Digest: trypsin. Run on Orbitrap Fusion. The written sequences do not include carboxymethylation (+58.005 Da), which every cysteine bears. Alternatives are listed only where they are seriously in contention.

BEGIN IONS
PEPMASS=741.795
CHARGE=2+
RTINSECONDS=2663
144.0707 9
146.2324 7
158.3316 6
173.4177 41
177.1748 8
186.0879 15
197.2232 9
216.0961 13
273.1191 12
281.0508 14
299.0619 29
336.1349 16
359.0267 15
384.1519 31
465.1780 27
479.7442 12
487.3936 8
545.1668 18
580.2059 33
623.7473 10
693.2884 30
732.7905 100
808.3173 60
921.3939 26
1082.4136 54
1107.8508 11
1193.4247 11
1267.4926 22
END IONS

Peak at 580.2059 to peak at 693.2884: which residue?
The peaks are 113.0825 apart, matching leucine or isoleucine (L/I) with residue mass 113.0841.

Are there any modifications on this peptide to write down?
Negative.

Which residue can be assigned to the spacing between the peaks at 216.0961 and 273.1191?
A residue mass of 57.0215, that of glycine (G), matches the observed gap of 57.0230.

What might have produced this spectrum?
- QSGQCLDIDECR (prob. 99%)

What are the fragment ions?
ion	m/z
y2	336.1349
y3	465.1780
y4	580.2059
y5	693.2884
y6	808.3173
y7	921.3939
y8	1082.4136
y10	1267.4926
b2	216.0961
b3	273.1191
b4-NH3	384.1519
b5-NH3	545.1668
p-H2O 2+	732.7905
internal GQ	186.0879